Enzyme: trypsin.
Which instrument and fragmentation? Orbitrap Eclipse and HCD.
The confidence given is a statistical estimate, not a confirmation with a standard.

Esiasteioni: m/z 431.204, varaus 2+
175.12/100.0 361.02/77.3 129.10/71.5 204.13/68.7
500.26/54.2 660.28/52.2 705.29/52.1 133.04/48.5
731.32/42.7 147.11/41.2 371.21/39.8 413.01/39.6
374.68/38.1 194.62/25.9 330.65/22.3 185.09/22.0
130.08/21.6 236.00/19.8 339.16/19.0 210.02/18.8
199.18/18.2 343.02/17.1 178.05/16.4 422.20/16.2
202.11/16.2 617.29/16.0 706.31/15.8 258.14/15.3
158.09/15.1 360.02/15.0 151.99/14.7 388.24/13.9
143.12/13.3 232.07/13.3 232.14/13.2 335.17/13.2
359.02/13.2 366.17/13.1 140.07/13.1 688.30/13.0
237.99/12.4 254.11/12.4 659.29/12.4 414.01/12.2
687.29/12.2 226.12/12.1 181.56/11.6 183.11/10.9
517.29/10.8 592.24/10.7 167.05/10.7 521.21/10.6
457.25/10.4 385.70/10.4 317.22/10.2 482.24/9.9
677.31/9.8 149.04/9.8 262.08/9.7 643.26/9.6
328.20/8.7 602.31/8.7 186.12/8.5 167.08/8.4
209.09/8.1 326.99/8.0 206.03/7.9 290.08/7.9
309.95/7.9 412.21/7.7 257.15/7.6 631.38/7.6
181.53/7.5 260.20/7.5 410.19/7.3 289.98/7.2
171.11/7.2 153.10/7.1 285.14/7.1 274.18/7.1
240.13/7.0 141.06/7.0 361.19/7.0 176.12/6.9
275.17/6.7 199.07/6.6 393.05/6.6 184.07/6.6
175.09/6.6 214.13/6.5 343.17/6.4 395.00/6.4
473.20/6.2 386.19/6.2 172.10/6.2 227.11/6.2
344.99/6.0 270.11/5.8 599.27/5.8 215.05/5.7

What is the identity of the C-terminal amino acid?
The residue is arginine (R).

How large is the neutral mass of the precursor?
860.393 Da. Working: subtract the proton mass 1.00728 from the m/z, then multiply by 2.

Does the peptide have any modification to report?
Yes. Modification(s): acetylation on the N-terminus and carbamidomethylation on C3.

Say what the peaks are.
175.12 y1 +R
388.24 y3 +GR
517.29 y4 +E
677.31 y5 +C(cam)
339.16 y5^2
374.68 y6^2 +A
185.09 b2 +(ac)-AA
687.29 b6
371.21 y3-NH3
500.26 y4-NH3
659.29 y5-H2O
660.28 y5-NH3
330.65 y5-NH3^2
731.32 y6-NH3
366.17 y6-NH3^2
167.08 b2-H2O
422.20 prec-H2O^2
133.04 imm. C(cam)
176.12 y1 isotope

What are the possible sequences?
1. (ac)-AAC(cam)EGRR, 99%

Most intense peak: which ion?
That peak, m/z 175.12, is y1: the last residue (R), charge 1+.

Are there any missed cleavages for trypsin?
missed=1; after R6.

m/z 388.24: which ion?
m/z 388.24 is identified as y3, representing the last 3 residues (GRR), charge 1+.